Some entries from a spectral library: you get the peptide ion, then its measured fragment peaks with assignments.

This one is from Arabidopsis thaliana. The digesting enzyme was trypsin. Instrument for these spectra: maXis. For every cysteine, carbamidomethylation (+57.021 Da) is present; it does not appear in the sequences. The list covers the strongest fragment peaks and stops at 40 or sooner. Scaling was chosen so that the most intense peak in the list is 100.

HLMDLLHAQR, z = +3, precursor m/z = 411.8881
251.1485 19 b2
286.1535 15 y2-NH3
296.0973 9
297.1612 10
308.1249 10
312.6837 13 y5²⁺
339.1637 9
341.1740 19
360.1584 25 int LMD
363.2373 12
364.1810 17 b3-H2O
372.2195 10
374.2144 84 y3
379.2041 18
389.1691 10
399.1885 12
406.1952 19
409.2505 12
433.2455 11
435.2059 11
466.3123 10
485.2505 11
494.2488 12 y4-NH3
494.2907 21
497.2187 25 b4
509.2151 11
511.2712 100 y4
537.2986 9
549.2974 11
565.2375 11
582.2929 13
584.3131 13
594.2975 12
608.2800 12
624.3620 14 y5
641.3660 18
680.4022 11
695.3911 14
725.4291 12
729.3927 11
Chance of being right: 0.99